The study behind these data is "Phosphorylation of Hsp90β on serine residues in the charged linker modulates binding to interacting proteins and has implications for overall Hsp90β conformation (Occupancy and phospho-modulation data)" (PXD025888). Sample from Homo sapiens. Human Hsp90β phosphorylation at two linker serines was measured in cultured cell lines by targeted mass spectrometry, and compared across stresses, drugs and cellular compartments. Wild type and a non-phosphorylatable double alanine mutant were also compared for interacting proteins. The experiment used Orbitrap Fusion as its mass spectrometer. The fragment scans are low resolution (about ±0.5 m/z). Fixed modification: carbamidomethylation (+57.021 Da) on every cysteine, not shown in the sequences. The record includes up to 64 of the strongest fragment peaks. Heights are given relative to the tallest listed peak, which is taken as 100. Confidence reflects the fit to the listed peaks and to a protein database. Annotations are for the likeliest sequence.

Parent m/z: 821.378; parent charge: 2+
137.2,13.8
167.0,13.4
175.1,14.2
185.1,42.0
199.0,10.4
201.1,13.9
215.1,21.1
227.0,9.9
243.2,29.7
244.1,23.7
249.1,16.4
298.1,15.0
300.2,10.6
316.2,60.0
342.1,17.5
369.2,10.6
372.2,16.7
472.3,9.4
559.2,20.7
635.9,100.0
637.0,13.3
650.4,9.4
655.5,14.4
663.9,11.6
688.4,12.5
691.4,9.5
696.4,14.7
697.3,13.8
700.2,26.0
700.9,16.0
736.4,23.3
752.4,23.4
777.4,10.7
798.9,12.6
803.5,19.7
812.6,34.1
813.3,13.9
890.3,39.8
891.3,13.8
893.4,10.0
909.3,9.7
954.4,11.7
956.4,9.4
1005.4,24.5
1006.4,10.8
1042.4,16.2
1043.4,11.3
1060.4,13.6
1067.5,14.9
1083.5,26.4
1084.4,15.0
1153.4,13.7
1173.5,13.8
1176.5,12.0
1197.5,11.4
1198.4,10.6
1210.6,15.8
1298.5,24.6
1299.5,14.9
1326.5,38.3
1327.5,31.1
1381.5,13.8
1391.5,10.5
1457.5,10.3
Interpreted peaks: [(167.0, "y1-H2O"), (185.1, "y1"), (215.1, "a2"), (243.2, "b2"), (298.1, "y2-H2O"), (316.2, "y2"), (372.2, "b3"), (559.2, "y4"), (635.9, "y10 2+"), (663.9, "b11 2+"), (688.4, "y5"), (752.4, "b6"), (812.6, "prec-H2O 2+"), (890.3, "y7"), (891.3, "y7 13C"), (954.4, "b8"), (1005.4, "y8"), (1006.4, "y8 13C"), (1083.5, "b9"), (1084.4, "b9 13C"), (1197.5, "b10"), (1198.4, "b10 13C"), (1326.5, "b11"), (1327.5, "b11 13C"), (1457.5, "b12")]
Likeliest peptide: IEEVR(+10)DAMENEMR(+10)
Certainty: 99%
Modifications: a heavy SILAC label on R5 and a heavy SILAC label on R13
Matched intensity: 54%
Cleavages seen: 9 of 12
Order not fixed by the main ion series: I1-E2, V4-R5, A7-M8